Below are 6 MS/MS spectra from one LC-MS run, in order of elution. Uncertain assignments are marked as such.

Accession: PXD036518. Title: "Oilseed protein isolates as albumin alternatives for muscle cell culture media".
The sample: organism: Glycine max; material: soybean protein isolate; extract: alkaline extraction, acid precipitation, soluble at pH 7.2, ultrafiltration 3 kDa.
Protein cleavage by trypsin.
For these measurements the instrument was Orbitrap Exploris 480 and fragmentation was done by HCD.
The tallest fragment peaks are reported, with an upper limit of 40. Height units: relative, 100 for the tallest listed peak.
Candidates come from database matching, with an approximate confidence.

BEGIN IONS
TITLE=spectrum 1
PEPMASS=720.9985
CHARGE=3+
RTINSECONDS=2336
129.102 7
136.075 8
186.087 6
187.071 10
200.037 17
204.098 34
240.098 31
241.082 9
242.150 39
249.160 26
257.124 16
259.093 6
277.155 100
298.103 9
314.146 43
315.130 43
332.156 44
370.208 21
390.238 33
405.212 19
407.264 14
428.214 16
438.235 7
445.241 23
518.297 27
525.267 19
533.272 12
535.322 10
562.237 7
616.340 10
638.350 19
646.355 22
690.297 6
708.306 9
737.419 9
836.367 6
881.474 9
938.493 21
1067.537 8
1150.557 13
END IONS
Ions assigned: y4+ 438.235; y5+ 525.267; y6+ 638.350; y7+ 737.419; y9+ 881.474; y10+ 938.493; y11+ 1067.537; b2+ 187.071; b3+ 315.130; b6+ 708.306; b7+ 836.367; y1-H2O+ 129.102; b3-NH3+ 298.103; b5-H2O+ 562.237; b6-H2O+ 690.297; int LSGF 405.212
Leading candidate: Q[Deamidated]GQHQQQEEEGGSVLSGFSK (prob. 65%); or QGQ[Deamidated]HQQQEEEGGSVLSGFSK (prob. 15%); or QGQHQ[Deamidated]QQEEEGGSVLSGFSK (prob. 10%); or QGQHQQ[Deamidated]QEEEGGSVLSGFSK (prob. 5%)

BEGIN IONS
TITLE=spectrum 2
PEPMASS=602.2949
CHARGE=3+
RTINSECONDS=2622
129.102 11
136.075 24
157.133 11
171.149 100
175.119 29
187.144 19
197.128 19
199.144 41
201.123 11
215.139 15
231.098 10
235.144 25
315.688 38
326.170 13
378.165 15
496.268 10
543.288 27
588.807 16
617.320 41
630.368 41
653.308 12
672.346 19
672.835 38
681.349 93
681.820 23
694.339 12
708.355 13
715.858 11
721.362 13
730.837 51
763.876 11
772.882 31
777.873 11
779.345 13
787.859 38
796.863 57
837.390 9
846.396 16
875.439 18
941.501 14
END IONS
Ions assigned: y1+ 175.119; y5+ 721.362; y10++ 653.308; y11++ 681.820; y14++ 846.396; b2+ 215.139; y14-H2O++ 837.390; b2-H2O+ 197.128; b3-H2O+ 326.170; b7-H2O+ 694.339; a2+ 187.144
Leading candidate: LTEVGPDDEKSW[Dioxidation]LQR (prob. 35%)

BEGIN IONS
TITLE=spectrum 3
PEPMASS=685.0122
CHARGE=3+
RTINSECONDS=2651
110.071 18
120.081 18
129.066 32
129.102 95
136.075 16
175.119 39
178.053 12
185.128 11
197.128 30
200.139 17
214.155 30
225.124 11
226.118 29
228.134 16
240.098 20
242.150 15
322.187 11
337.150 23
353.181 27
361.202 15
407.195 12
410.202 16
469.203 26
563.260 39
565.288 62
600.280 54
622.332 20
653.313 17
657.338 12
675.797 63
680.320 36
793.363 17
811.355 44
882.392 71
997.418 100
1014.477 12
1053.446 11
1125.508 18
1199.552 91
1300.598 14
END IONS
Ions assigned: y3+ 407.195; y5+ 657.338; y9+ 1199.552; y9++ 600.280; y10+ 1300.598; b2+ 242.150; y1-H2O+ 129.102; b2-NH3+ 225.124; b3-NH3+ 353.181; b4-NH3+ 410.202; b6-H2O+ 622.332; a2+ 214.155; int PC[Carbamidomethyl]EK[Formyl]HI 793.363; imm(H) 110.071
Leading candidate: QLQGVNLTPC[Carbamidomethyl]EK[Formyl]HIMEK (prob. 40%)

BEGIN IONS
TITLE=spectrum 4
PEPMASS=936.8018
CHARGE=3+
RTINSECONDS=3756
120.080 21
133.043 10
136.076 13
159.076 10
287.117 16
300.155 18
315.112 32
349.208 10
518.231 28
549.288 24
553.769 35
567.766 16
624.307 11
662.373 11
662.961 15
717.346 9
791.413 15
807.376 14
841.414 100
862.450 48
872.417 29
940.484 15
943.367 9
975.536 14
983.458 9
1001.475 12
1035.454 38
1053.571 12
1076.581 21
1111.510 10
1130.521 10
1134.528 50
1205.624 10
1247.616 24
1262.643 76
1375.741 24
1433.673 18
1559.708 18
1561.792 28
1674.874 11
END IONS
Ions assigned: y3+ 349.208; y5+ 549.288; y6+ 662.373; y7+ 791.413; y8+ 862.450; y9+ 975.536; y10+ 1076.581; y11+ 1205.624; y12+ 1262.643; y13+ 1375.741; y15+ 1561.792; y16+ 1674.874; b7+ 807.376; b11+ 1035.454; b11++ 518.231; b12+ 1134.528; b12++ 567.766; b13+ 1247.616; b13++ 624.307; b15+ 1433.673; b15++ 717.346; int LN[Deamidated]A 300.155
Leading candidate: VQQHQGEGGGGVLN[Deamidated]AIGETIAEIAETTK (prob. 95%)

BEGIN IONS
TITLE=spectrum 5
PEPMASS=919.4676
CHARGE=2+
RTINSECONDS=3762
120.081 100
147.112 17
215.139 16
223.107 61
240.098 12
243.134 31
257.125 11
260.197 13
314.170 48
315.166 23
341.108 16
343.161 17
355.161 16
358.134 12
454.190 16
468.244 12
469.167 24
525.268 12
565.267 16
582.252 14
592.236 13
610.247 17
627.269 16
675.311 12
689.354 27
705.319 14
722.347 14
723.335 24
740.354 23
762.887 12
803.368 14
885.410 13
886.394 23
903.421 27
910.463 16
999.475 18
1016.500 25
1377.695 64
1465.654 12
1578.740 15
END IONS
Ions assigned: y1+ 147.112; y2+ 260.197; y13+ 1377.695; y13++ 689.354; y14++ 762.887; b2+ 243.134; b3+ 314.170; b14+ 1465.654; b15+ 1578.740; a2+ 215.139; parent-H2O++ 910.463; imm(F) 120.081
Leading candidate: ELAFPAGSAQDIENLIK with a sodium ion in place of a proton (+21.982 Da); the site is not settled (prob. 40%)

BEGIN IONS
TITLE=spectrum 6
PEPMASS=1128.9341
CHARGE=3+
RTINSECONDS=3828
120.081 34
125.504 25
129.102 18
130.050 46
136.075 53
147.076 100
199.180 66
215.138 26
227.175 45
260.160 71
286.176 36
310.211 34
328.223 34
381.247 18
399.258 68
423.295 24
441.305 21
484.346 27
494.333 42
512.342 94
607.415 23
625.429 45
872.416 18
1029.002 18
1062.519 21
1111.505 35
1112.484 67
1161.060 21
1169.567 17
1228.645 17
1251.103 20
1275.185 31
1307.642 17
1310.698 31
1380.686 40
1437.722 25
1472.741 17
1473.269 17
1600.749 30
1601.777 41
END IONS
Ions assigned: y1+ 147.076; y2+ 260.160; y24++ 1380.686; y26++ 1472.741; b2+ 227.175; b3+ 328.223; b4+ 441.305; b5+ 512.342; b6+ 625.429; y1-NH3+ 130.050; b3-H2O+ 310.211; b4-H2O+ 423.295; b5-H2O+ 494.333; b6-H2O+ 607.415; b27-NH3++ 1473.269; a2+ 199.180; a5+ 484.346; int IT 215.138; int TLA 286.176; int AIPV 381.247; int ITLA 399.258; imm(F) 120.081; imm(Y) 136.075
Leading candidate: LITLAIPVNKPGRFESFFLSSTEAQQSYLQ (prob. 60%)